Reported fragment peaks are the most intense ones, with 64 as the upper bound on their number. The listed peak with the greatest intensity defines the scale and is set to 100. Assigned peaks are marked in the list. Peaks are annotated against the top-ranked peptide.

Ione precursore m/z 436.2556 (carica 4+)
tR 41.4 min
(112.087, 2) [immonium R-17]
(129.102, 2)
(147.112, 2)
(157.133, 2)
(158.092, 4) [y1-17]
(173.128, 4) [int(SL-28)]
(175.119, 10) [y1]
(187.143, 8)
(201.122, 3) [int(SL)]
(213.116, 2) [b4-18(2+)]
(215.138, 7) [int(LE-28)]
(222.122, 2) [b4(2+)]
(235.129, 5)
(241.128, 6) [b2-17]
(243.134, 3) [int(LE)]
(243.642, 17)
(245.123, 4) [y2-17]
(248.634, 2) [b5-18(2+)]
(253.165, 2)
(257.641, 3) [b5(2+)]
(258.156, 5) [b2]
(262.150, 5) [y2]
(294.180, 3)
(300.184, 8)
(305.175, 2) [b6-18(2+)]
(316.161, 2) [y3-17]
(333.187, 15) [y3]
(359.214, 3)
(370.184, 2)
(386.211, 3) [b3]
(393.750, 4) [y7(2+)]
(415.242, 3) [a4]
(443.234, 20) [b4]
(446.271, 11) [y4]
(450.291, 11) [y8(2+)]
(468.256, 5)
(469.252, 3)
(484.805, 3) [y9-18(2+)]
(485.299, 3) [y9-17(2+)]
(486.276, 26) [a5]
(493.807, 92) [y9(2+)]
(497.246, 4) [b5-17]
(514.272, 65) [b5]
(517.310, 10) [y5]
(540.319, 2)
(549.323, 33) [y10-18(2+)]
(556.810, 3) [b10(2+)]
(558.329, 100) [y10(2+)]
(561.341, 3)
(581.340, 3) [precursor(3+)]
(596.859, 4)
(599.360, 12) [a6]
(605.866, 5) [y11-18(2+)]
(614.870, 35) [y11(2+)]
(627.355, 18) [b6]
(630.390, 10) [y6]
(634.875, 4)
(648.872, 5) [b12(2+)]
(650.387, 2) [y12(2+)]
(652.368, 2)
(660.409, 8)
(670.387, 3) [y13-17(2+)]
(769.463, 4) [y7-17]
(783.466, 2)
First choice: TRQGALESLRLALASR
Chance of being right: 0.99
PTMs: none
Formula: C73H132N26O23
Explained intensity: 86%
Bond coverage: 14 of 15
Protein match: Interferon-related developmental regulator 2 (IFRD2, Q12894)
Taxon: Homo sapiens
Observed mass: 1740.993 Da
Residues whose order the peaks leave open: T1-R2

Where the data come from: The material is from Homo sapiens. Proteins were cut into peptides with trypsin. These are HCD spectra.